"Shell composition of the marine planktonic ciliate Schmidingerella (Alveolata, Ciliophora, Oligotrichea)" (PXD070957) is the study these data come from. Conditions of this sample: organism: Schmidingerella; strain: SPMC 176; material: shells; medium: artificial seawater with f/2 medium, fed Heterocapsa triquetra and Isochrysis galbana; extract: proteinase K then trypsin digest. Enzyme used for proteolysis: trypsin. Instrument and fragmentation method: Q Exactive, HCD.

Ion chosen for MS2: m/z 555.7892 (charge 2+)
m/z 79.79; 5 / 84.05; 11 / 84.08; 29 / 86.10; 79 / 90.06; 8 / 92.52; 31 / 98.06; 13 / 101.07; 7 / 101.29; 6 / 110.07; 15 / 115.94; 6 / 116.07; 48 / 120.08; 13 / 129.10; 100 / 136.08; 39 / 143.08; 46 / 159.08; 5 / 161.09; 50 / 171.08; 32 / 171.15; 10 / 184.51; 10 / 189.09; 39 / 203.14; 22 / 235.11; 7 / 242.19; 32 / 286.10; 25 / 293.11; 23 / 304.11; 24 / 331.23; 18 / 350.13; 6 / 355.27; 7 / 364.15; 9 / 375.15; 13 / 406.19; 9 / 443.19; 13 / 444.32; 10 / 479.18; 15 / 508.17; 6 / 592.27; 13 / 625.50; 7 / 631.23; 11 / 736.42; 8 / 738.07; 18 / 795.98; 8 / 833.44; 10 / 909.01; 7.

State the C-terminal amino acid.
Alanine (A)

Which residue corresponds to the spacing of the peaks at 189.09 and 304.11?
Observed difference: 115.02. Matching residue: aspartate (D). Residue mass: 115.03.

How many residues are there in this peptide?
Length: 10 residues.

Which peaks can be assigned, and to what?
90.06  y1+
203.14  y2+
331.23  y3+
444.32  y4+
736.42  y6+
189.09  b2+
304.11  b3+
375.15  b4+
171.08  b2-H2O+
286.10  b3-H2O+
161.09  a2+
350.13  int. DAY
355.27  int. LKI
364.15  int. AYE
479.18  int. DAYE
84.05  imm. E-H2O
84.08  imm. K-NH3
86.10  imm. L/I
136.08  imm. Y

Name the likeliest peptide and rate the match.
  STDAYELKIA (confidence 99%)

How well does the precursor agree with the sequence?
The theoretical value, m/z 555.7875, yields a relative error of +3.1 ppm.